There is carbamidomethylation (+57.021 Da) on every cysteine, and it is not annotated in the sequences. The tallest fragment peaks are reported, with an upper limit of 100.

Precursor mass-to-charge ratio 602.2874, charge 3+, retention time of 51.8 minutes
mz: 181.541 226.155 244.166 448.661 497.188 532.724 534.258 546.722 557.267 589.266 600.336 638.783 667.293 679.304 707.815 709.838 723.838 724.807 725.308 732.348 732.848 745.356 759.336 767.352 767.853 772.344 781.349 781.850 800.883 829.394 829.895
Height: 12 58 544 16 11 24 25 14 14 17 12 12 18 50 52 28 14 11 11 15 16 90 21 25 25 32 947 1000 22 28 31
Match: FGPYYTEPVIAGLDPK, carrying a calcium ion in place of two protons (+37.947 Da) at an undetermined site
Match confidence: low, 40%
Could also be: anything else (low, 60%)
Neutral mass: 1803.840 Da
Peak annotations:
- y2+, 244.17
- y6+, 600.34
- y14++, 800.88
- y14+++, 534.26
- y15++, 829.39
- y2-H2O+, 226.16
- y15++ isotope, 829.90

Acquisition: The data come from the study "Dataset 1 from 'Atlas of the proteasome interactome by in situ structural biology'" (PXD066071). Species of origin: Homo sapiens. Recorded for this sample: treatment: in situ SDA crosslinking with UV; fraction: SEC fraction 7. Protease for the digest: trypsin. Data were collected on Orbitrap Eclipse.